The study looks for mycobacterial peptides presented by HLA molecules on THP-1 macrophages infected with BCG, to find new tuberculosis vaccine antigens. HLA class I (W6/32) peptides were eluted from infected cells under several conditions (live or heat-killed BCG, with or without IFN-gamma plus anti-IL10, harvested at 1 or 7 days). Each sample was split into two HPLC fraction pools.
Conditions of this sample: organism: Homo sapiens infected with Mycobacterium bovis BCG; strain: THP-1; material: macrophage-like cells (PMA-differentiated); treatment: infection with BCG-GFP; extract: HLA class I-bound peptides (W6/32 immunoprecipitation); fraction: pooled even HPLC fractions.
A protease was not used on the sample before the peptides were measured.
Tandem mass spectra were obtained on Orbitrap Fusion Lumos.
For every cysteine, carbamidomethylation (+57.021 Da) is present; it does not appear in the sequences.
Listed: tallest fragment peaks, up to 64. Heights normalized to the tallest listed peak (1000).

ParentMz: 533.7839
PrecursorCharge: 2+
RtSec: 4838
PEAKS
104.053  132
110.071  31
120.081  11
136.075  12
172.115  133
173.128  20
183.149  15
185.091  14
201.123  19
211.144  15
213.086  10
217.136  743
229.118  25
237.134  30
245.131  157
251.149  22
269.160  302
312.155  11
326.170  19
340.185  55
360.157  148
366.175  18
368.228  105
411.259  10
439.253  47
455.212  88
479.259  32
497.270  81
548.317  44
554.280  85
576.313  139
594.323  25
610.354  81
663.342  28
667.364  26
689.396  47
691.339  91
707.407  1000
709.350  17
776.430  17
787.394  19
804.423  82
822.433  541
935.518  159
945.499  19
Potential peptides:
* MLDPLEVHL (99%)
Precursor mass error: +0.4 ppm
Matched intensity: 88%
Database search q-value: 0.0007
Protein: Pre-mRNA-processing-splicing factor 8 (PRPF8, Q6P2Q9)
Observed mass: 1065.553 Da
Interpreted peaks: 269.160 -> y2; 368.228 -> y3; 497.270 -> y4; 610.354 -> y5; 707.407 -> y6; 822.433 -> y7; 935.518 -> y8; 245.131 -> b2; 360.157 -> b3; 251.149 -> y2-H2O; 479.259 -> y4-H2O; 689.396 -> y6-H2O; 804.423 -> y7-H2O; 217.136 -> a2; 183.149 -> internal PL-CO; 185.091 -> internal DP-CO; 201.123 -> internal LD-CO; 211.144 -> internal PL; 213.086 -> internal DP; 229.118 -> internal LD; 237.134 -> internal VH; 326.170 -> internal LDP; 340.185 -> internal PLE; 366.175 -> internal EVH; 439.253 -> internal LDPL; 455.212 -> internal DPLE; 576.313 -> internal PLEVH; 104.053 -> imm(M); 110.071 -> imm(H)